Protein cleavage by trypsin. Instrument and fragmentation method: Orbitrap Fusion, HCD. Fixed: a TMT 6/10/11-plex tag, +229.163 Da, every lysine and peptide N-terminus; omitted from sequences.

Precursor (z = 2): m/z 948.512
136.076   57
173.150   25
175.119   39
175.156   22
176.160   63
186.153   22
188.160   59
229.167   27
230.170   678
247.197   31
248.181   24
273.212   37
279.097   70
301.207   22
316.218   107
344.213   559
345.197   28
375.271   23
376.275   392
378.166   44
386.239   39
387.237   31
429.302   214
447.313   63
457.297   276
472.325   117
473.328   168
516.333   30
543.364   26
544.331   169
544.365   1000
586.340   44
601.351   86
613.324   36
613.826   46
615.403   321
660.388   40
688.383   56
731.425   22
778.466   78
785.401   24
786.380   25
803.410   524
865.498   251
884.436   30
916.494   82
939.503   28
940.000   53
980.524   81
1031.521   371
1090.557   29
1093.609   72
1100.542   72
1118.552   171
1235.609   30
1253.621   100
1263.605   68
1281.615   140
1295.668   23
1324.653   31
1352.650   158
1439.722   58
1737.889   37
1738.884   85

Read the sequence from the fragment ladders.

The precursor appears at m/z 948.512 with charge 2+; its neutral mass is 1895.009 Da.

y ions: C-terminus first, starting mass water plus a proton (19.018):
y1 376.275: +357.257 = K(+229.16)
y2 447.313: +71.038 = A
y3 544.365: +97.052 = P
y4 615.403: +71.038 = A
y5 778.466: +163.063 = Y
y6 865.498: +87.032 = S
y7 980.524: +115.026 = D
y8 1093.609: +113.085 = L/I
y10 1295.668: +202.059 = a gap that could be A + M, or C + V, or D + S
y12 1439.722: +144.054 = a gap that could be G + S
From the final y ion to the full peptide (MH+): 456.29 = a gap that could be A + R, or L/I + N, or Q + V, after taking off the terminal +229.16

b ions, from the N-terminus, starting at a proton (1.007):
b1 344.213: +343.206 = N with the terminal +229.16
b2 457.297: +113.084 = L/I
b3 544.331: +87.034 = S
b4 601.351: +57.020 = G
b5 688.383: +87.032 = S
b6 803.410: +115.027 = D
b7 916.494: +113.084 = L/I
b8 1031.521: +115.027 = D
b9 1118.552: +87.031 = S
b10 1281.615: +163.063 = Y
b11 1352.650: +71.035 = A
How far from the last b ion to MH+ minus water? 525.36 = residues not identified by this step

Matched peptide: NISGSDIDSYAPAK. Calculated mass: 1895.004 Da. Note that the steps do not separate L from I.

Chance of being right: 99%
Peak identities:
376.275	y1
447.313	y2
544.365	y3
615.403	y4
778.466	y5
865.498	y6
980.524	y7
1093.609	y8
1295.668	y10
1439.722	y12
344.213	b1
457.297	b2
544.331	b3
601.351	b4
688.383	b5
803.410	b6
916.494	b7
1031.521	b8
1118.552	b9
1281.615	b10
1352.650	b11
785.401	b6-H2O
786.380	b6-NH3
1100.542	b9-H2O
1263.605	b10-H2O
316.218	a1
429.302	a2
516.333	a3
660.388	a5
1090.557	a9
1253.621	a10
1324.653	a11
939.503	prec-H2O++
940.000	prec-NH3++
136.076	Y immonium
230.170	whole tag